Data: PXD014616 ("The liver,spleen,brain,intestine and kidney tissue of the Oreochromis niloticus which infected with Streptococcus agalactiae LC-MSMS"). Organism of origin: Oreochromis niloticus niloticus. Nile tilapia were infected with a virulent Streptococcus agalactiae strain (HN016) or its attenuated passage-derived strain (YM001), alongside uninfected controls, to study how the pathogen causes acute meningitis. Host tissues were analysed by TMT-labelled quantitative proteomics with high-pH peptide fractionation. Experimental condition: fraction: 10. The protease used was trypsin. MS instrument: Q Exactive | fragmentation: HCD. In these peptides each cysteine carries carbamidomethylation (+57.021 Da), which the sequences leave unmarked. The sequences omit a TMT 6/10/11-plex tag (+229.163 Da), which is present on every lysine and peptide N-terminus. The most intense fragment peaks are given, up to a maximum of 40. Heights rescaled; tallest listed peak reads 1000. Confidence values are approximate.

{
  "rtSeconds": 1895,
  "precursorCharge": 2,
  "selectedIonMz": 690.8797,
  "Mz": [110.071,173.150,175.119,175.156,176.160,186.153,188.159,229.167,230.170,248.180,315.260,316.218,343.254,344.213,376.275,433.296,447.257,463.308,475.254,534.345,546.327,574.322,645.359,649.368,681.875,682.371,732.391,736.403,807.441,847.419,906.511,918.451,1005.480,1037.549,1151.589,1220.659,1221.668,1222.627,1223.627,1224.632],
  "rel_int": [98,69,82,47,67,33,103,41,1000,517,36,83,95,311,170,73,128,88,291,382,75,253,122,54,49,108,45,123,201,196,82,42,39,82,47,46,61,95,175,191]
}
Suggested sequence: NMVASDASK [0.99]
Mods: only the fixed ones
Theoretical neutral mass: 1379.7484 Da
Mass error: -2.6 ppm
Explained intensity: 68%
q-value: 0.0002
Protein match: Bleomycin hydrolase (BLMH, I3JMG2)
Position in protein: 194-202
Neutral mass: 1379.745 Da
Order taken from the database: none
What each peak is:
* 230.170 = intact tag
* 316.218 = a1+
* 344.213 = b1+
* 376.275 = y1+
* 447.257 = a2+
* 463.308 = y2+
* 475.254 = b2+
* 534.345 = y3+
* 546.327 = a3+
* 574.322 = b3+
* 645.359 = b4+
* 649.368 = y4+
* 681.875 = precursor-H2O++
* 682.371 = precursor-NH3++
* 732.391 = b5+
* 736.403 = y5+
* 807.441 = y6+
* 847.419 = b6+
* 906.511 = y7+
* 918.451 = b7+
* 1005.480 = b8+
* 1037.549 = y8+